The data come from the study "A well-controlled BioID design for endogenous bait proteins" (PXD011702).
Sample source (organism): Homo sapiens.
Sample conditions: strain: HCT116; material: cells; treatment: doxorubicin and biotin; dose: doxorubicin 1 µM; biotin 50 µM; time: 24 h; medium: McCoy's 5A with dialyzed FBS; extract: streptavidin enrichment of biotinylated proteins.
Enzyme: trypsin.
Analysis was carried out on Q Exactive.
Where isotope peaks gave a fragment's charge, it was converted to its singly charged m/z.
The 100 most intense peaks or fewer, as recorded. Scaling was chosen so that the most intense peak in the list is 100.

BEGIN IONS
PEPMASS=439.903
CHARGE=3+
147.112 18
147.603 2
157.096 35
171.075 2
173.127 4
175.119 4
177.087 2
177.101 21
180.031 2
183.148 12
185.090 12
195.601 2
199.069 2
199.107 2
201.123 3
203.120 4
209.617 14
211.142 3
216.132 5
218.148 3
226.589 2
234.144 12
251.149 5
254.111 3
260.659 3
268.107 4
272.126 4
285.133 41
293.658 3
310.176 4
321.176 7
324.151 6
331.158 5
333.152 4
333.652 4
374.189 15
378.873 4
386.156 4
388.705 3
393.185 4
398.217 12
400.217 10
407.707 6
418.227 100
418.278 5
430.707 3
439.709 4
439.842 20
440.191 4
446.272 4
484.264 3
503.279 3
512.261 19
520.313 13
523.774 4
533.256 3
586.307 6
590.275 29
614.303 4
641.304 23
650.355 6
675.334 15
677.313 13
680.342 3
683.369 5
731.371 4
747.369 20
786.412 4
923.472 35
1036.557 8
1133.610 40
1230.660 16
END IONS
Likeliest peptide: SPPLHEHPLYK
Certainty: almost certain, 99%
PTMs: none
Chemical formula: C62H92N16O16
Calculated mass: 1316.6877 Da
Share of listed intensity explained: 26%
Backbone bonds with an ion: 8 of 10
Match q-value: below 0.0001
From protein: Large ribosomal subunit protein mL37 (MRPL37, Q9BZE1)
Explained peaks:
147.112: y1
157.096: a2
185.090: b2
260.659: y4(2+)
310.176: y2
503.279: y4-NH3
520.313: y4
614.303: PLHEH internal
786.412: y6
923.472: y7
1036.557: y8
1133.610: y9
1230.660: y10